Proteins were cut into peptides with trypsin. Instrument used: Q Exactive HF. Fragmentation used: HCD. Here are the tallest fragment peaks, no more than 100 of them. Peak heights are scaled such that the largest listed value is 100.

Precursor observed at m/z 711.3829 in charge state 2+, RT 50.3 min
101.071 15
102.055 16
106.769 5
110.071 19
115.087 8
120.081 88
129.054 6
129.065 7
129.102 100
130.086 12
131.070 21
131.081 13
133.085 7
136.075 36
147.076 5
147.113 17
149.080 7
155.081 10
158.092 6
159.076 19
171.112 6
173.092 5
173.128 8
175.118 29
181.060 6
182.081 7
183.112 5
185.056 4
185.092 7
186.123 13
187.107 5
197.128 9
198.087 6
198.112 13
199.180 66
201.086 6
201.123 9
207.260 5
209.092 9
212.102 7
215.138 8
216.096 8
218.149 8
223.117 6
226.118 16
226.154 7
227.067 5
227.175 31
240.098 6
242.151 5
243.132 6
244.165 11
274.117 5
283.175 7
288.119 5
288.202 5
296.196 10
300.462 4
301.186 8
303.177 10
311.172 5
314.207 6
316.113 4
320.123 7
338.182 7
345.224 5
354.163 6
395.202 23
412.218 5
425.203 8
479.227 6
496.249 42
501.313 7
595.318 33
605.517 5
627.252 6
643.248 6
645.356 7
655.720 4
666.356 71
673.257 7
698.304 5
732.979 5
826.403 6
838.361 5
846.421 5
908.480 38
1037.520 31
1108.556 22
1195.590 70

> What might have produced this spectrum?
LLSAEK(glut)AVTGYR
Probability: 90%

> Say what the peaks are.
175.118 y1; 338.182 y2; 395.202 y3; 496.249 y4; 595.318 y5; 666.356 y6; 908.480 y7; 1037.520 y8; 1108.556 y9; 1195.590 y10; 227.175 b2; 314.207 b3; 158.092 y1-17; 479.227 y4-17; 296.196 b3-18; 199.180 a2; 131.081 internal-SA-28; 159.076 internal-SA; 171.112 internal-AV; 173.092 internal-AE-28; 173.128 internal-LS-28; 183.112 internal-LS-18; 201.086 internal-AE; 201.123 internal-LS; 288.119 internal-SAE; 102.055 imm(E); 136.075 imm(Y)